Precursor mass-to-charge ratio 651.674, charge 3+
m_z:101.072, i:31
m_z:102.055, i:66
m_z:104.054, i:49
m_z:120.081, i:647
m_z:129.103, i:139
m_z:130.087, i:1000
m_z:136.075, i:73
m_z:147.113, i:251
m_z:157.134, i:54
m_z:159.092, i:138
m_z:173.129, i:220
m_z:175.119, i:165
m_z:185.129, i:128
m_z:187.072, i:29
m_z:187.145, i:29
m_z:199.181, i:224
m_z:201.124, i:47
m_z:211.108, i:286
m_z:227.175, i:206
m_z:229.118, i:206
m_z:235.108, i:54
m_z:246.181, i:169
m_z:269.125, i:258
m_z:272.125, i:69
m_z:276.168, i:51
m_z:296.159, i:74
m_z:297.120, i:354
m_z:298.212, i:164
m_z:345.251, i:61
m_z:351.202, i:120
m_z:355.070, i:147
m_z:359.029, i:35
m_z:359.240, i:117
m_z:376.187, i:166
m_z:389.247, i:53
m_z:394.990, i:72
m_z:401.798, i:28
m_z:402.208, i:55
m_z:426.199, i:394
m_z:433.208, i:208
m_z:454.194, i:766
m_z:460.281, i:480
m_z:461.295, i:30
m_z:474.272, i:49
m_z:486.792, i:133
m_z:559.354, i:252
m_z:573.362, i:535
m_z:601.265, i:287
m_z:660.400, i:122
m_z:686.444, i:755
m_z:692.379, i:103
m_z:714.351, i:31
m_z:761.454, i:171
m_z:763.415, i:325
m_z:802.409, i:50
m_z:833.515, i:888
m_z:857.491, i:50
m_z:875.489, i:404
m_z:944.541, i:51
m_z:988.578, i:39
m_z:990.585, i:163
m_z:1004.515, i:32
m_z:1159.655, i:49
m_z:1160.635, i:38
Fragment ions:
| m/z | ion |
|---|---|
| 175.119 | y1+ +R |
| 276.168 | y2+ +T |
| 389.247 | y3+ +I |
| 460.281 | y4+ +A |
| 559.354 | y5+ +V |
| 660.400 | y6+ +T |
| 761.454 | y7+ +T |
| 875.489 | y8+ +N |
| 988.578 | y9+ +L |
| 1159.655 | y11+ +GN |
| 229.118 | b2+ +[Acetyl]-SV |
| 376.187 | b3+ +F |
| 433.208 | b4+ +G |
| 857.491 | y8-H2O+ |
| 211.108 | b2-H2O+ |
| 102.055 | a1+ |
| 201.124 | a2+ |
| 272.125 | int GVD |
| 120.081 | Imm-F |
Possible identities:
- [Acetyl]-SVFGVDFGNLNTTVAITR 99%
Mods: acetylation on the N-terminus
Elemental formula: C87H137N23O28
Explained intensity: 28%
Cleavages seen: 13 of 17
Source protein: Heat shock protein, putative (Tb10.389.0880, Q388X2)
Position in protein: 2-19
Taxon: Trypanosoma brucei
Stretches of unproven order: S1-V2, V5-F7, G8-N9

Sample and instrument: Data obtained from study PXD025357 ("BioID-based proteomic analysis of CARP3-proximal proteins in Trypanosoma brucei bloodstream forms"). The analysed material came from Trypanosoma brucei. Experimental condition: material: cells; time: bloodstream form. The peptides result from digestion with trypsin. Acquired on Q Exactive. Fragments with a clear isotope pattern were recalculated as singly charged ions.